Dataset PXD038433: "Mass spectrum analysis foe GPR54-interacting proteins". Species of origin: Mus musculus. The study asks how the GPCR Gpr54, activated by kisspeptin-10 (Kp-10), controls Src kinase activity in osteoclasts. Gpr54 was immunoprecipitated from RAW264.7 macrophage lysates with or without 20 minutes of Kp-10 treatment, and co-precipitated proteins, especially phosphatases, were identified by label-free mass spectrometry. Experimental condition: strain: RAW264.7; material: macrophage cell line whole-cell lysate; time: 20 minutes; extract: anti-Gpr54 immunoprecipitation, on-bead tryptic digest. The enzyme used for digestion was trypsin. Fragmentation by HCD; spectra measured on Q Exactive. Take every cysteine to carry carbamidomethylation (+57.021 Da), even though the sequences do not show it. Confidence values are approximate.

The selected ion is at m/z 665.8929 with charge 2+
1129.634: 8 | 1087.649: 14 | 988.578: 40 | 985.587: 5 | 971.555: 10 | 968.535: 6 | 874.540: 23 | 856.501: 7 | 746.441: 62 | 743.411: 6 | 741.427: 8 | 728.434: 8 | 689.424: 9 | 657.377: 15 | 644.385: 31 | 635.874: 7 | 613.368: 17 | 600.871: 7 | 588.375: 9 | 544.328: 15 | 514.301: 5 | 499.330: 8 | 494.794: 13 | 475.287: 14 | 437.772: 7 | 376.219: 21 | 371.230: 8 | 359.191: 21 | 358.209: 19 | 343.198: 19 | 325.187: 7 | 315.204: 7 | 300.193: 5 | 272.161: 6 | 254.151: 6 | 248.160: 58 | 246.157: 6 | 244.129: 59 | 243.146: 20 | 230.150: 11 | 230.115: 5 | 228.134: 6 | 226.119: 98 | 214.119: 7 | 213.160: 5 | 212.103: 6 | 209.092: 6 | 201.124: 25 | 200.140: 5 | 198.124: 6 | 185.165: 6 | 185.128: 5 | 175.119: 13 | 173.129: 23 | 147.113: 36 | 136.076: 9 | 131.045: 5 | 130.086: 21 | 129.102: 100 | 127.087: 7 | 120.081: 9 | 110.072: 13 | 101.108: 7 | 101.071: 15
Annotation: {"147.113": "y1 +K", "248.160": "y2 +T", "376.219": "y3 +Q", "475.287": "y4 +V", "588.375": "y5 +L", "689.424": "y6 +T", "746.441": "y7 +G", "874.540": "y8 +K", "437.772": "y8^2", "988.578": "y9 +N", "494.794": "y9^2", "1087.649": "y10 +V", "544.328": "y10^2", "600.871": "y11^2 +L", "131.045": "b1 +(carb)-S", "244.129": "b2 +L", "343.198": "b3 +V", "743.411": "b7", "129.102": "y1-H2O", "130.086": "y1-NH3", "230.150": "y2-H2O", "358.209": "y3-H2O", "359.191": "y3-NH3", "728.434": "y7-H2O", "971.555": "y9-NH3", "226.119": "b2-H2O", "325.187": "b3-H2O", "315.204": "a3", "657.377": "precursor-NH3^2", "185.165": "int LV-CO", "200.140": "int VQ-CO", "212.103": "int QT-H2O", "213.160": "int LV", "214.119": "int VN", "228.134": "int VQ", "230.115": "int QT", "243.146": "int NK", "254.151": "int GTL-H2O", "272.161": "int GTL", "371.230": "int GTLV", "101.071": "immonium Q", "101.108": "immonium K"}
Top candidate: (carb)-SLVNKGTLVQTK
How sure: 90%
Theoretical neutral mass: 1329.7616 Da
Protein: Histone H1.1 (H1-1, P43275)
Residues: 88-99
Protein's organism: Mus musculus
Order taken from the database: none